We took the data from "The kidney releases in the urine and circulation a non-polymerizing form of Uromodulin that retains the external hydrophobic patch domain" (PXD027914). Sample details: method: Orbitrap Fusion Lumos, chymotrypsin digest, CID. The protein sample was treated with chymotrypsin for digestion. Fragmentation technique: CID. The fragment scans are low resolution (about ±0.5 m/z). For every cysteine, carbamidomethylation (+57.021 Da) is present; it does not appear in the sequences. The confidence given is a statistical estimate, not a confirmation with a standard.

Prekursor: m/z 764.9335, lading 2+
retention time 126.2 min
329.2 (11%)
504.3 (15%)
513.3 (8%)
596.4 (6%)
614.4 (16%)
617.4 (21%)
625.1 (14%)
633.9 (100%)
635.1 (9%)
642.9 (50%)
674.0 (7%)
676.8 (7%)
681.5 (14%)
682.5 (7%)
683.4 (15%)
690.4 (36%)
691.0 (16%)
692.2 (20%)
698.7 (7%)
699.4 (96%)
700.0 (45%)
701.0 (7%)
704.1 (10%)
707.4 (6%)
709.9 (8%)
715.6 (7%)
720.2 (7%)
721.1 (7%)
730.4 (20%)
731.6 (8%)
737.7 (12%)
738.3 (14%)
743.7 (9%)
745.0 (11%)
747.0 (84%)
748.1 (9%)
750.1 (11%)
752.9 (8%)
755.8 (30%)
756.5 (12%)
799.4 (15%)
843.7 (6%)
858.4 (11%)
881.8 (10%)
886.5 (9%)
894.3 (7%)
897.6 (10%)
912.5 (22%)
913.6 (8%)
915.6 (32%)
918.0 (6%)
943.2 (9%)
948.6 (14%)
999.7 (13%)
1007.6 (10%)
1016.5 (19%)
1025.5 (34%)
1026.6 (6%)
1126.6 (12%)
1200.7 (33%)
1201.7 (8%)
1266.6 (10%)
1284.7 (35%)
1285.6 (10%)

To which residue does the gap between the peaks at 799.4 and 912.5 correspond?
A gap of 113.1 fits leucine or isoleucine (L/I), residue mass 113.1.

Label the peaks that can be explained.
329.2 = b3; 504.3 = y5; 513.3 = b5; 596.4 = b6-H2O; 614.4 = b6; 617.4 = y6; 730.4 = y7; 755.8 = parent-H2O++; 799.4 = b8; 858.4 = y8; 894.3 = b9-H2O; 912.5 = b9; 913.6 = b9 M+1; 915.6 = y9; 1007.6 = b10-H2O; 1016.5 = y10; 1025.5 = b10; 1026.6 = b10 M+1; 1126.6 = b11; 1200.7 = y12; 1201.7 = y12 M+1; 1266.6 = b13-H2O; 1284.7 = b13; 1285.6 = b13 M+1

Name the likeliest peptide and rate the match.
TINPSTGQIITSALL - secure, 99%

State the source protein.
Protocadherin Fat 4 (FAT4, Q6V0I7), residues 2409 to 2423.

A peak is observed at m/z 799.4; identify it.
The peak at m/z 799.4 is the ion b8, which here means the first 8 residues (TINPSTGQ), charge 1+.

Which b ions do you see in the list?
b3, b5, b6, b8, b9, b10, b11 and b13.